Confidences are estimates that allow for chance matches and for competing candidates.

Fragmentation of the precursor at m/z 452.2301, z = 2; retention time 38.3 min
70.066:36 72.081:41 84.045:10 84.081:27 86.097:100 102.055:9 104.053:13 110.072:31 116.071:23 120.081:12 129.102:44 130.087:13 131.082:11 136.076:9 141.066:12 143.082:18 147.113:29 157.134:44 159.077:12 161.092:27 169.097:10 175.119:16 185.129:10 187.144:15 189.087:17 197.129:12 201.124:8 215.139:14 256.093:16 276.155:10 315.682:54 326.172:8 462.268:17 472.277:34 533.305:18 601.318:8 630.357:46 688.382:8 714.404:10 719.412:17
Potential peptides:
1. ASDPASSLR - 0.99
Modifications: none
Intensity explained: 39%
From protein: RalBP1-associated Eps domain-containing protein 1 (REPS1, Q96D71)
Species: Homo sapiens
Order taken from the database: A1-S2, S6-L8
What each peak is:
ion	m/z
L/I immonium	86.097
y(6)++	315.682
y(6)+	630.357
P immonium	70.066
y(5)+	533.305
y(4)+	462.268
y(1)+	175.119
b(3)-H2O+	256.093
b(2)+	159.077
b(2)-H2O+	141.066
a(2)+	131.082

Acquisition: The study's record names Homo sapiens and Mus musculus. For digestion, trypsin was used. The measurements were made on Q Exactive.